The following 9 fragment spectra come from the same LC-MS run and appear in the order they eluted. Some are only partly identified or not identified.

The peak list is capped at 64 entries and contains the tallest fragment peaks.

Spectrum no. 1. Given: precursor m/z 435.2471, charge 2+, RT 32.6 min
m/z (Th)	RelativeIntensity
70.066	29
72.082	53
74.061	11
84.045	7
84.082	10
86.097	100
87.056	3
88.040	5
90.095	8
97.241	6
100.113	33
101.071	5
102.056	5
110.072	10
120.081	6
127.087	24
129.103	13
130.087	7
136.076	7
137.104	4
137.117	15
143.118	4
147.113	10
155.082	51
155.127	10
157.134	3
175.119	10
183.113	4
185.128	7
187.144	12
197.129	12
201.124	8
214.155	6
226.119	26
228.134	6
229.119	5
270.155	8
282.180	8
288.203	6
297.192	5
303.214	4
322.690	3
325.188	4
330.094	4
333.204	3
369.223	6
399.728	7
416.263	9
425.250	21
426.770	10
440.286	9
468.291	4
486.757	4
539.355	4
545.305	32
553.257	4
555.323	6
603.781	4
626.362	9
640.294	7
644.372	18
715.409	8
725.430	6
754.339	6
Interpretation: (+26)-AGAVEQLR, probability 80% or anything else, probability 20%
Fragment ions:
ion	m/z
imm. L/I	86.097
imm. V	72.082
b2	155.082
y4	545.305
a1	70.066
b3	226.119
a2	127.087
y5	644.372
y1	175.119
y3	416.263
y5-18	626.362
y6	715.409
internal-VE-28	201.124
imm. E-18	84.045
y2	288.203
internal-GAV	228.134
a4	297.192
internal-VE	229.119
imm. Q	101.071
imm. E	102.056
b4	325.188
y5^2	322.690

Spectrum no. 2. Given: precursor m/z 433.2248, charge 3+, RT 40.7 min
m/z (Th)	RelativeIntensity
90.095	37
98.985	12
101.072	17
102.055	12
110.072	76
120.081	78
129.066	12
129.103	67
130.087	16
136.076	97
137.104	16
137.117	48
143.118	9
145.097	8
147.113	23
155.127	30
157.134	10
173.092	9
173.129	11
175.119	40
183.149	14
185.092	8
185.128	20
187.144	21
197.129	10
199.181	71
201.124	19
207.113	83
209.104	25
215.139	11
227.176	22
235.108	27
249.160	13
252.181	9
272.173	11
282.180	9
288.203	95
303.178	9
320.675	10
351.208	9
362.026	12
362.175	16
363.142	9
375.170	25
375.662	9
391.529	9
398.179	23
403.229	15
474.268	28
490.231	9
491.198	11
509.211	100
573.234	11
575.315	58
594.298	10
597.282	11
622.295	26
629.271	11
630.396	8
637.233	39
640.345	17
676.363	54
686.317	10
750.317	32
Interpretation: HAN(deam)GQITTADLR, probability 75% or HANGQ(deam)ITTADLR, probability 15%
Source protein: Succinate dehydrogenase [ubiquinone] flavoprotein subunit, mitochondrial (SdhA, Q94523)
Fragment ions (best match):
ion	m/z
b5	509.211
y2	288.203
imm. H	110.072
y5	575.315
y6	676.363
y1	175.119
y4	474.268
b6	622.295
b2	209.104
imm. Q	101.072
b7^2	362.175
y3	403.229
b5-18	491.198
a6	594.298
b4-18	363.142

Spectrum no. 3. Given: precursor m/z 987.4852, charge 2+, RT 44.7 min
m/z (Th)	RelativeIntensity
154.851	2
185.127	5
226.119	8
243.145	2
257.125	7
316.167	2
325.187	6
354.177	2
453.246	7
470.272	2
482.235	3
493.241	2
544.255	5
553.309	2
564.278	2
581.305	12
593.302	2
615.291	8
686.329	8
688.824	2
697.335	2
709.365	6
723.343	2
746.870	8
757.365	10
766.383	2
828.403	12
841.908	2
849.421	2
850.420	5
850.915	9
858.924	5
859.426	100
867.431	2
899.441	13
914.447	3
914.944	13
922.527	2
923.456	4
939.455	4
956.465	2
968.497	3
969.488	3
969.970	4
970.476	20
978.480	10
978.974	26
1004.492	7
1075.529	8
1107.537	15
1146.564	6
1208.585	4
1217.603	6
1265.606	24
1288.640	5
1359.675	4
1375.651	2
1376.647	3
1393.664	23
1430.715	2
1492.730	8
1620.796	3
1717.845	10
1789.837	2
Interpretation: GAQPQVQGTHAAAAAANNMR(+10), probability 99%
Mass error: +1.7 ppm
Source protein: Polyadenylate-binding protein (pAbp, P21187)
Fragment ions:
ion	m/z
y17^2	859.426
p-17^2	978.974
y13	1265.606
y14	1393.664
y10	970.476
y11	1107.537
y9	899.441
y18-17^2	914.944
b6	581.305
y8	828.403
y17	1717.845
p-18^2	978.480
y7	757.365
y17-17^2	850.915
y6	686.329
internal-QP	226.119
y15^2	746.870
y5	615.291
y15	1492.730
b11	1075.529
internal-QPQV	453.246
b3	257.125
b10	1004.492
internal-PQV	325.187
b7	709.365
b13	1217.603
b12	1146.564
b14	1288.640
y4	544.255
y1	185.127
y12	1208.585
y18^2	923.456
b15	1359.675
y18-18^2	914.447
b5	482.235
y14-17	1376.647
y16	1620.796
b9	867.431
b6-17	564.278
y14-18	1375.651
b16	1430.715
b4	354.177
y2	316.167
b9-18	849.421
b19	1789.837
y14^2	697.335
y14-17^2	688.824
a6	553.309
b8	766.383

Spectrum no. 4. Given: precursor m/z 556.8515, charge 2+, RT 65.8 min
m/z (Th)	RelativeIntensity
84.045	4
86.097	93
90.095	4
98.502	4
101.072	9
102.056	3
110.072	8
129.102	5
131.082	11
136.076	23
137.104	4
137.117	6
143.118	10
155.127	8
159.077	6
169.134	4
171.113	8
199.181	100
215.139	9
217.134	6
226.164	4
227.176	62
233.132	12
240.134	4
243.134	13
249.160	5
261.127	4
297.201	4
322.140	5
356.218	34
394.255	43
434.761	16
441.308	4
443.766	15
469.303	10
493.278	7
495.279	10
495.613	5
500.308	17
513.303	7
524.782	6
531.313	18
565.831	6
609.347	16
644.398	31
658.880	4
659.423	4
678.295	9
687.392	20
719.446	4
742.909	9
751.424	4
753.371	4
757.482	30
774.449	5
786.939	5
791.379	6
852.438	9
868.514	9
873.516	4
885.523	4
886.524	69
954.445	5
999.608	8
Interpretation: LLEIIHPAAK(+8), probability 99%
Mass error: +3.6 ppm
Source protein: T-complex protein 1 subunit eta (CCT7, Q9VHL2)
Fragment ions:
ion	m/z
a2	199.181
imm. L/I	86.097
y8	886.524
b2	227.176
y4	394.255
b3	356.218
y6	644.398
y7	757.482
y5	531.313
y9^2	500.308
y8-18^2	434.761
y8^2	443.766
internal-LE	243.134
b4	469.303
internal-LE-28	215.139
y8-18	868.514
y1	155.127
y9	999.608
imm. H	110.072
internal-EIIH	493.278
y1-18	137.117
y2	226.164
b6	719.446
imm. E-18	84.045
internal-PAA	240.134
a4	441.308
y3	297.201
imm. E	102.056

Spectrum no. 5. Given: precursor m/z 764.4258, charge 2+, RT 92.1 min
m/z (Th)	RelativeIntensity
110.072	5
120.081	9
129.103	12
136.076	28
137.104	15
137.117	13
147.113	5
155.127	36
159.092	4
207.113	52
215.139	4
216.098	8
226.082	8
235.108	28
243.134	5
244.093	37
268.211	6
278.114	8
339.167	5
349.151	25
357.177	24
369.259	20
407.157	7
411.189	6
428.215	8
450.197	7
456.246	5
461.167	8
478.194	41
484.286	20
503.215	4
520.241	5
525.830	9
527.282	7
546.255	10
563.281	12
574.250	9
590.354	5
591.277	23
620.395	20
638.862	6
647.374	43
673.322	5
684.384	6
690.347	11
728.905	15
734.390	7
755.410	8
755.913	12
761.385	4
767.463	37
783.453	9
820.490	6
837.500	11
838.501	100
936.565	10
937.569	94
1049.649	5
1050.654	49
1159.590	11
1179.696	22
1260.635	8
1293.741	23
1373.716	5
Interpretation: AYNELVAFK(+8)DTIK(+8), probability 99%
Mass error: +3.6 ppm
Source protein: Chaperonin containing TCP1 subunit 6 (CCT6, Q9VXQ5)
Fragment ions:
ion	m/z
y7	838.501
y8	937.569
a2	207.113
y9	1050.654
y11^2	647.374
b4	478.194
y6	767.463
internal-NE	244.093
y1	155.127
imm. Y	136.076
b2	235.108
b3	349.151
internal-NEL	357.177
y11	1293.741
b5	591.277
y10	1179.696
y3	369.259
y4	484.286
y5	620.395
y12^2	728.905
y1-18	137.117
a5	563.281
p-17^2	755.913
b6	690.347
b10	1159.590
imm. F	120.081
b5-17	574.250
y9^2	525.830
internal-NE-28	216.098
b11	1260.635
internal-YN	278.114
internal-NE-18	226.082
b4-17	461.167
a4	450.197
internal-YNE	407.157
y7-18	820.490
y2	268.211
y11-17^2	638.862
internal-NEL-18	339.167
b12	1373.716
b6-17	673.322
internal-EL	243.134
y10^2	590.354
internal-NELV	456.246
internal-YNEL	520.241
b7	761.385
internal-TI	215.139

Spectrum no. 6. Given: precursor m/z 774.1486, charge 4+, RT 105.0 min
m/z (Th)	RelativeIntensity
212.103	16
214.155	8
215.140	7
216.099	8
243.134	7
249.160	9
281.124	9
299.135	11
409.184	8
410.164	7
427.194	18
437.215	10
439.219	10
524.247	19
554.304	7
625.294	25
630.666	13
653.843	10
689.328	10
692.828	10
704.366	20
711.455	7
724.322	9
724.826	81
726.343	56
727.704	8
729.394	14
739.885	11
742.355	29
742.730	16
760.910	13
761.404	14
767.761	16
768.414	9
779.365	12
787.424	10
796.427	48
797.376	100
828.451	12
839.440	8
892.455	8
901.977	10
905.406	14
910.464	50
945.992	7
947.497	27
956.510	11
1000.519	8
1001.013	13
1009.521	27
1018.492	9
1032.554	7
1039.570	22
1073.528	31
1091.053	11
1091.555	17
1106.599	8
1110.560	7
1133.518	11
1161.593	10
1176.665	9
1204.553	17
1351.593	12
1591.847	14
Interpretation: TLQGHDNKVISVDIAPNSQYIATTSFDR at M+3, probability 99%
Source protein: SD09427p (U4-U6-60K, Q9VVI0)
Fragment ions:
ion	m/z
y7	797.376
y6	726.343
y8	910.464
b15^2	796.427
y9	1073.528
b19^2	1009.521
y5	625.294
b13^2	704.366
y4	524.247
internal-PNSQ	427.194
b20^2 13C	1091.555
internal-PN	212.103
b15	1591.847
b18^3	630.666
b14^2	760.910
b19-17^2	1001.013
y7-18	779.365
internal-PNS	299.135
b20^2	1091.053
y12-18^2	692.828
b17^2	901.977
y3	437.215
b15-18^2	787.424
internal-PNS-18	281.124
y8-18	892.455
internal-SQ	216.099
b19-18^2	1000.519
b10	1106.599
b20^3	727.704
b2	215.140

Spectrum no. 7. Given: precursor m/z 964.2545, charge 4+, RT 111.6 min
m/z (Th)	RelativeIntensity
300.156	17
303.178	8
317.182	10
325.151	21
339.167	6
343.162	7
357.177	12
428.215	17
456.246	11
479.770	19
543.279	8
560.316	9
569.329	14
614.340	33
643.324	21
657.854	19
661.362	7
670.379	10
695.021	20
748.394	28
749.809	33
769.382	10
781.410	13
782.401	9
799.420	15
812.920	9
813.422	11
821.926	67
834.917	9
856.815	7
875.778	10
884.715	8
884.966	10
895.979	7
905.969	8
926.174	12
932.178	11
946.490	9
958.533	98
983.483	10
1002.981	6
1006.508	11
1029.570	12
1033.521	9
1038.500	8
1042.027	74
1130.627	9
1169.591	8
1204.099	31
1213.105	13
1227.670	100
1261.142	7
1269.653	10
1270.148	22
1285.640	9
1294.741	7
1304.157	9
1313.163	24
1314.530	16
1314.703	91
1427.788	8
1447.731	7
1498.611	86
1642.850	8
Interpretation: RPTLDADKSETAPLFPASNAPSASISPTAPLSTGTINR at M+2, probability 90%
Source protein: Protein movement modulator (Motor, Q9W5A5)
Fragment ions:
ion	m/z
y12	1227.670
y9	958.533
y13	1314.703
b20^2	1042.027
b15^2	821.926
y12^2	614.340
b24-18^2	1204.099
y7	748.394
b26^2	1313.163
b25^2 13C	1270.148
b12^2	643.324
b20^3	695.021
y9^2	479.770
y13^2	657.854
internal-LDA	300.156
b24^2	1213.105
internal-SPTA	357.177
y10	1029.570
internal-PSASI	456.246
b15-18^2 13C	813.422
b19^2	1006.508
b25^2	1269.653
b7	769.382
b26^3	875.778
b12	1285.640
b15-18^2	812.920
b20-17^2	1033.521
b26-18^2	1304.157
y5	560.316
y11	1130.627
b17^2	905.969
internal-PSASIS	543.279
y14	1427.788
b23^2	1169.591
b15	1642.850
b25-17^2	1261.142
y6	661.362
b29^2	1447.731
internal-PSAS	343.162

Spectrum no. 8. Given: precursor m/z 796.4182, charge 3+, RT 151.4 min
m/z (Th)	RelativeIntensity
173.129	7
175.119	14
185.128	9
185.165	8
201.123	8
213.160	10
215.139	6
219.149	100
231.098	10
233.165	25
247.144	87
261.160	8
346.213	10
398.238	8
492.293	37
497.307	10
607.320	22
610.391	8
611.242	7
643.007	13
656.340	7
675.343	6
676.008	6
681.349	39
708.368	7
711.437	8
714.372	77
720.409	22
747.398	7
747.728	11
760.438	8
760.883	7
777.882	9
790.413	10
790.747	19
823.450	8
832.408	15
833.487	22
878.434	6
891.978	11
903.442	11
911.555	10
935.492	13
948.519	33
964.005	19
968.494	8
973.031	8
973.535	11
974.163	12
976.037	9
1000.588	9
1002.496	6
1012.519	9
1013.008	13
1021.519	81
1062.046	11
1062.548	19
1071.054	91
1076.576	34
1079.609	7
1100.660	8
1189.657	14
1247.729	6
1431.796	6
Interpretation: FVVN(deam)GSHDVNKLQDLLDGFIR, probability 99%
Mass error: +2.0 ppm
Source protein: Eukaryotic translation initiation factor 5 (eIF5, Q9VXK6)
Fragment ions:
ion	m/z
a2	219.149
y19^2	1071.054
b2	247.144
y18^2	1021.519
y19^3	714.372
y18^3	681.349
y4	492.293
y9	1076.576
y8	948.519
internal-FI-28	233.165
y5	607.320
y7	833.487
y6	720.409
y17^2	964.005
p-17^3	790.747
y19-17^2	1062.548
y10	1189.657
y1	175.119
y16^2	935.492
y18-17^2	1013.008
y20^3 13C	747.728
y15^2	891.978
y19-18^2	1062.046
b3	346.213
p-18^3	790.413
b14^2	777.882
y18-18^2	1012.519
internal-FI	261.160
y14^2	823.450
y20^3	747.398
b12^2	656.340
y12	1431.796

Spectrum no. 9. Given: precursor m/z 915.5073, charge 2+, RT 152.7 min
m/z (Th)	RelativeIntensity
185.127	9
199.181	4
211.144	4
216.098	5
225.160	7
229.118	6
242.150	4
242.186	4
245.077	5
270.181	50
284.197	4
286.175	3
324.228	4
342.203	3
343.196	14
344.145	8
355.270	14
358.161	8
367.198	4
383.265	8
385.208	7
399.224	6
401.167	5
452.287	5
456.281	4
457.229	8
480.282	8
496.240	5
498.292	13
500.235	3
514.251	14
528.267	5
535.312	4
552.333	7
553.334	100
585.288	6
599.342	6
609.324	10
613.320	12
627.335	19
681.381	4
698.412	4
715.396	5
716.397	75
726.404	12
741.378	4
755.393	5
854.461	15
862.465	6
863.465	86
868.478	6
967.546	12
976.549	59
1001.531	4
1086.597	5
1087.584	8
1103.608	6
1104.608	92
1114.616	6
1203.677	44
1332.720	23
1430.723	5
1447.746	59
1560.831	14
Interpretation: VGIIDEVQLFYPLGTR(+10), probability 99%
Mass error: +2.1 ppm
Source protein: Tubulin-specific chaperone E (Tbce, A1Z6J5)
Fragment ions:
ion	m/z
y5	553.334
y9	1104.608
y7	863.465
y6	716.397
y8	976.549
y12	1447.746
b3	270.181
y10	1203.677
y11	1332.720
b6	627.335
b8	854.461
a4	355.270
y3	343.196
y13	1560.831
b5	498.292
b9	967.546
b7	726.404
b6-18	609.324
y1	185.127
y9-17	1087.584
b4	383.265
internal-DEV	344.145
internal-IDE	358.161
b5-18	480.282
internal-IDEV	457.229
internal-ID	229.118
a6	599.342
internal-GIID	399.224
b10	1114.616
y9-18	1086.597
y12-17	1430.723
internal-DE	245.077
internal-GII	284.197
y4	456.281
internal-PL	211.144
a3	242.186
internal-QL	242.150
a7	698.412
y2	286.175
internal-IID	342.203

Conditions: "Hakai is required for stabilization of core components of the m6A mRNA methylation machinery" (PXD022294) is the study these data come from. The sample was sourced from Drosophila melanogaster. S2R+ cells depleted by dsRNA over 6 days, MG132 for 6 h before RIPA lysis; SILAC heavy/light lysates mixed 1:1, in-gel trypsin digestion, C18 StageTips; LC-MS/MS on Q Exactive Plus, MaxQuant quantification. Sample conditions: strain: S2R+; material: cells; silac mix: Hakai knockdown (heavy) vs lacZ control knockdown (light), forward. Proteolysis was carried out with trypsin. Spectra from Q Exactive Plus, fragmentation method HCD.